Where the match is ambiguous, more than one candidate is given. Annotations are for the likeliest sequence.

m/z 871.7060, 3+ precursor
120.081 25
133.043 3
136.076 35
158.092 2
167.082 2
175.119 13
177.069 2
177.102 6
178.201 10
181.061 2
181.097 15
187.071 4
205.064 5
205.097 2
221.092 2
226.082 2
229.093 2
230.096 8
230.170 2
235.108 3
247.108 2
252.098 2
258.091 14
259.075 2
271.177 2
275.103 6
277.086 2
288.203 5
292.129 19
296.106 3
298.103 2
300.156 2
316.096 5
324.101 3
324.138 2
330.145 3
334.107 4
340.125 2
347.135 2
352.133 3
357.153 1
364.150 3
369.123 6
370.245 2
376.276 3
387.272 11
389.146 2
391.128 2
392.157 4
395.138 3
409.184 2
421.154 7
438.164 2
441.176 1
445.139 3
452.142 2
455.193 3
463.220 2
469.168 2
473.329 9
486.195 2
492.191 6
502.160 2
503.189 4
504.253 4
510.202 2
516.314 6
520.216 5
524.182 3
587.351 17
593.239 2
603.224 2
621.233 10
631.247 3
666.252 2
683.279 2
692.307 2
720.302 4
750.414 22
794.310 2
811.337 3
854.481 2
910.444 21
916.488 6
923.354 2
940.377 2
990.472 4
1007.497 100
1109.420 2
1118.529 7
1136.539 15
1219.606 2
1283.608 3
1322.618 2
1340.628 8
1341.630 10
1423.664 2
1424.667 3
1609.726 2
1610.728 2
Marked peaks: 175.12 (y1), 288.20 (y2), 387.27 (y3), 516.31 (y4), 587.35 (y5), 750.41 (y6), 910.44 (y7), 1007.50 (y8), 504.25 (y8++), 1136.54 (y9), 1283.61 (y10), 1340.63 (y11), 292.13 (b2), 455.19 (b3), 683.28 (b6), 811.34 (b7), 940.38 (b8), 158.09 (y1-NH3), 271.18 (y2-NH3), 370.25 (y3-NH3), 990.47 (y8-NH3), 1118.53 (y9-H2O), 1322.62 (y11-H2O), 1423.66 (y12-CH4SO), 1609.73 (y14-CH4SO), 275.10 (b2-NH3), 438.16 (b3-NH3), 666.25 (b6-NH3), 794.31 (b7-NH3), 923.35 (b8-NH3), 1109.42 (b10-NH3), 177.07 (internal M(+15.99)G-CO), 177.10 (internal GF-CO), 187.07 (internal EG), 205.06 (internal M(+15.99)G), 205.10 (internal GF), 221.09 (internal YG), 229.09 (internal GGN), 230.10 (internal PC(+57.02)-CO), 235.11 (internal YA), 258.09 (internal PC(+57.02)), 259.08 (internal EM(+15.99)-H2O), 277.09 (internal EM(+15.99)), 296.11 (internal C(+57.02)Y-CO), 300.16 (internal AEV), 316.10 (internal GEM(+15.99)-H2O), 324.10 (internal C(+57.02)Y), 334.11 (internal GEM(+15.99)), 352.13 (internal M(+15.99)GF), 357.15 (internal GGNQ), 364.15 (internal YAE), 391.13 (internal GEM(+15.99)G), 392.16 (internal YGGN), 395.14 (internal C(+57.02)YA), 421.15 (internal PC(+57.02)Y), 463.22 (internal YAEV), 492.19 (internal PC(+57.02)YA), 524.18 (internal C(+57.02)YAE), 621.23 (internal PC(+57.02)YAE), 720.30 (internal PC(+57.02)YAEV), 120.08 (F immonium), 133.04 (C(cam) immonium), 136.08 (Y immonium), 1341.63 (y11 isotope), 1424.67 (y12-CH4SO isotope), 1610.73 (y14-CH4SO isotope)
Putative peptide: YQYGGNQEGEM(+15.99)GFEPC(+57.02)YAEVLR
Match confidence: 99%
Modified residues: oxidation on M11 and carbamidomethylation on C16 | Elemental formula: C113H161N29O39S2 | Calculated mass: 2612.0948 Da | Bonds covered: 16 of 21 | Species: Mus musculus | Measured neutral mass: 2612.096 Da | Residues whose order the peaks leave open: Y1-Q2, G4-N6, G9-M11

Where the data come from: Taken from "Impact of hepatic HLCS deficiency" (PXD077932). Sample origin: Mus musculus. The sample: run type: fraction series; material: liver; genotype: Hlcs floxed; time: 24 h fasted; tmt mix: eGFP-injected control and iCre-injected Hlcs liver knockout; fraction: 3. Digestion of the proteins employed trypsin. Spectra from Orbitrap Fusion Lumos, fragmentation method HCD.